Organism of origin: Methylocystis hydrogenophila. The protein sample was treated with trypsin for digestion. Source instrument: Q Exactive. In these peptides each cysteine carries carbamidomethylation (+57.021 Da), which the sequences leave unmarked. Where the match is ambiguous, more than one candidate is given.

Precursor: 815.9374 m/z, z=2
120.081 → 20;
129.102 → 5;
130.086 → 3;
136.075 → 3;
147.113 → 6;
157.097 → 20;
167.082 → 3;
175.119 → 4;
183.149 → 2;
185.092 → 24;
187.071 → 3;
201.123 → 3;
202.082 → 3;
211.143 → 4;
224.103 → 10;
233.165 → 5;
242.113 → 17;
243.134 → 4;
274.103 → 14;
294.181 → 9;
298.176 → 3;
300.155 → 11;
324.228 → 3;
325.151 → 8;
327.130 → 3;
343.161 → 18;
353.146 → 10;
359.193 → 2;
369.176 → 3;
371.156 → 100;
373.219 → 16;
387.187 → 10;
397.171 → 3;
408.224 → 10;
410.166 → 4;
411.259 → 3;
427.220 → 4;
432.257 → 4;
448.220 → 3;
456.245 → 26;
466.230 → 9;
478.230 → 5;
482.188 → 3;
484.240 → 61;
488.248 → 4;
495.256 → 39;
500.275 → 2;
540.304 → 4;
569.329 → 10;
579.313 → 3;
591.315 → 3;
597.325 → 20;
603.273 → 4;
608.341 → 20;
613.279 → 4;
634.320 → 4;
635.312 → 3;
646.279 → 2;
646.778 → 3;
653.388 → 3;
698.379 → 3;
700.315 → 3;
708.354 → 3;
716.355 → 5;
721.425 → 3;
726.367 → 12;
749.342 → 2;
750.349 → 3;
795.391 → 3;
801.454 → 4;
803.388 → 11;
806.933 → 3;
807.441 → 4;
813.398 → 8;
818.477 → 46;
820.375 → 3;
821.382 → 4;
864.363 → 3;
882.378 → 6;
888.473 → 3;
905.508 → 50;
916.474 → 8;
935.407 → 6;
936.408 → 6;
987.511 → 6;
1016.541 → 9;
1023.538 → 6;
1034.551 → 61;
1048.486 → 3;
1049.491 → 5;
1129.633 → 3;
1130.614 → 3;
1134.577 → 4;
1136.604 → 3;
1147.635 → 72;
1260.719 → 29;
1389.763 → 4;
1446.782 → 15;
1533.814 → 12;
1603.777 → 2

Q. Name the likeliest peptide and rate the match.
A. PSGEIIESPIISNFK [almost certain, 99%]

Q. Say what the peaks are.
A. [(147.113, "y1"), (294.181, "y2"), (408.224, "y3"), (495.256, "y4"), (608.341, "y5"), (721.425, "y6"), (818.477, "y7"), (905.508, "y8"), (1034.551, "y9"), (1147.635, "y10"), (1260.719, "y11"), (1389.763, "y12"), (1446.782, "y13"), (1533.814, "y14"), (185.092, "b2"), (242.113, "b3"), (371.156, "b4"), (484.240, "b5"), (597.325, "b6"), (726.367, "b7"), (813.398, "b8"), (1023.538, "b10"), (129.102, "y1-H2O"), (130.086, "y1-NH3"), (478.230, "y4-NH3"), (591.315, "y5-NH3"), (801.454, "y7-NH3"), (1016.541, "y9-H2O"), (1129.633, "y10-H2O"), (1130.614, "y10-NH3"), (167.082, "b2-H2O"), (224.103, "b3-H2O"), (353.146, "b4-H2O"), (466.230, "b5-H2O"), (579.313, "b6-H2O"), (708.354, "b7-H2O"), (795.391, "b8-H2O"), (157.097, "a2"), (343.161, "a4"), (456.245, "a5"), (569.329, "a6"), (806.933, "p-H2O^2"), (183.149, "internal PI-CO"), (187.071, "internal GE"), (201.123, "internal IS"), (202.082, "internal SN"), (211.143, "internal PI"), (243.134, "internal EI"), (274.103, "internal SGE"), (298.176, "internal SPI"), (300.155, "internal GEI"), (324.228, "internal PII"), (387.187, "internal SGEI"), (411.259, "internal SPII"), (427.220, "internal IESP"), (120.081, "immonium F"), (807.441, "p-H2O^2 13C")]

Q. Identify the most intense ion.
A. Peak at m/z 371.156, assigned b4: the first 4 residues (PSGE), charge 1+.

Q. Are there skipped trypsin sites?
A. Zero missed sites.

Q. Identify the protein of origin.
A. DNA-directed RNA polymerase subunit beta' (rpoC, A0A3G8M113, Methylocystis rosea), residues 747 to 761.

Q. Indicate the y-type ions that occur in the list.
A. y1, y2, y3, y4, y5, y6, y7, y8, y9, y10, y11, y12, y13 and y14.